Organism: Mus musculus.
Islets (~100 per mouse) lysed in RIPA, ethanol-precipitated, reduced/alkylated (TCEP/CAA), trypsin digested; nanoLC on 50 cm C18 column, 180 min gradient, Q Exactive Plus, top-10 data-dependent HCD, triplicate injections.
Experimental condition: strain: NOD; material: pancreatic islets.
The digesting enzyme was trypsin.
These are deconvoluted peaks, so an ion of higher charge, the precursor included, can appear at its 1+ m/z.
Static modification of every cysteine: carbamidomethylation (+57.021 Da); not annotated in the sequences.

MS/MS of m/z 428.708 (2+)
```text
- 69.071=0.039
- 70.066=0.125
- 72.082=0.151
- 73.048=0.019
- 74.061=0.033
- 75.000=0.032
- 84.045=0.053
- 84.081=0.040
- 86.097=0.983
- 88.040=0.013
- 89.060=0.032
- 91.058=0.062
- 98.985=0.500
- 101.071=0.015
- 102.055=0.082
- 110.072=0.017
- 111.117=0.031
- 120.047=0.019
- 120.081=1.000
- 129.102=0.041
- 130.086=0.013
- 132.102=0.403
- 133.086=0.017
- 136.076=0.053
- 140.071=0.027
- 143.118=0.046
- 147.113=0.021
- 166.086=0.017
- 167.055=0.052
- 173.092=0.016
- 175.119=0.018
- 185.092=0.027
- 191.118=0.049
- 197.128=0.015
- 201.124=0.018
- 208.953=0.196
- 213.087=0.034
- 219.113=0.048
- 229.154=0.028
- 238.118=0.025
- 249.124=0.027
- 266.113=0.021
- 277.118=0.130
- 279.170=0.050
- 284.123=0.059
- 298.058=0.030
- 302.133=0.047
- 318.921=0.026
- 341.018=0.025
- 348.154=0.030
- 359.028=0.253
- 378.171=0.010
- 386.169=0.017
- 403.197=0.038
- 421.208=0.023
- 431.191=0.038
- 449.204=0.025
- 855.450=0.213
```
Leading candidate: ETAFEFL
Probability correct: 40%
Annotation: 120.081 (imm F); 86.097 (imm L/I); 132.102 (y(1)); 277.118 (internal FE); 102.055 (a(1)); 284.123 (b(3)-H2O); 84.045 (imm E-H2O); 279.170 (y(2)); 191.118 (internal AF-CO); 219.113 (internal AF); 302.133 (b(3)); 431.191 (b(4)-H2O); 213.087 (b(2)-H2O); 74.061 (imm T); 348.154 (internal AFE); 249.124 (internal FE-CO); 449.204 (b(4)); 421.208 (a(4)); 173.092 (internal TA)